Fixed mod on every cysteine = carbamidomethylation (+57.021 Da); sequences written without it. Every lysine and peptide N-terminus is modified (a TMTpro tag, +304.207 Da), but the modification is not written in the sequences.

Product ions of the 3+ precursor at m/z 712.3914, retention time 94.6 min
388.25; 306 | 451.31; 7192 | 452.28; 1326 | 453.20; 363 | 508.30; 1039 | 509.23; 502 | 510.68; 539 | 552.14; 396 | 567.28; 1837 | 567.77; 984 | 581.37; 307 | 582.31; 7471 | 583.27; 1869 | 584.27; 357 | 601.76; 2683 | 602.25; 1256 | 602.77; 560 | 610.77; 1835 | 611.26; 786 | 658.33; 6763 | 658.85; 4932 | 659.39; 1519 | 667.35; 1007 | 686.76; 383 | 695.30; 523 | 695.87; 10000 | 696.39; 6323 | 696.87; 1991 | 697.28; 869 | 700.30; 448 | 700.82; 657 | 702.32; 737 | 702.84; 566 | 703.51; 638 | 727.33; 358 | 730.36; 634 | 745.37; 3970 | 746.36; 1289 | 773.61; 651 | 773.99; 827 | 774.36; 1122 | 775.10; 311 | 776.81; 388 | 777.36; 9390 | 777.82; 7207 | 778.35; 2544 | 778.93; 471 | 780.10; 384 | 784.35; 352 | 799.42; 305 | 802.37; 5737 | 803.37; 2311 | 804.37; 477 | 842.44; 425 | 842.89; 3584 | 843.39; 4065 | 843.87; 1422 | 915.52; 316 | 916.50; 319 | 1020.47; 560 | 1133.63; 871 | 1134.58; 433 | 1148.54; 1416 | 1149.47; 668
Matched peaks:
y1 +K 451.31
y2 +M 582.31
y3 +Y 745.37
y4 +G 802.37
y5 +L 915.52
b7 1020.47
b7²⁺ 510.68
b8 +L 1133.63
b8²⁺ 567.28
b9²⁺ +S 610.77
b10²⁺ +L 667.35
b11²⁺ +G 695.87
b12²⁺ +Y 777.36
b13²⁺ +M 843.39
y3-H2O 727.33
y4-H2O 784.35
b9-H2O²⁺ 601.76
b10-H2O²⁺ 658.33
y1+i 452.28
y2+i 583.27
y3+i 746.36
y4+i 803.37
b8+i 1134.58
Putative IDs:
- TVEEAADLSLGYMK [99%]
PTMs: only the fixed ones
Formula: C82[13C]14H157N17[15N]4O30S
Precursor error: +2.2 ppm
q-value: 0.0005
Observed mass: 2134.152 Da
Residues the ladder does not order: T1-D7

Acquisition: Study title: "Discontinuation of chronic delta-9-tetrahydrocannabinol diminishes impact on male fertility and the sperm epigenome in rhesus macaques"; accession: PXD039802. Source species: Macaca mulatta. Conditions of this sample: run type: fraction series; material: seminal fluid; mixed conditions: pre-THC, moderate THC, heavy THC and post-discontinuation samples plus pooled reference. Digestion protease: trypsin. The mass spectrometer used for acquisition was Orbitrap Fusion. Fragments were measured at unit resolution, so match them within 0.5 m/z.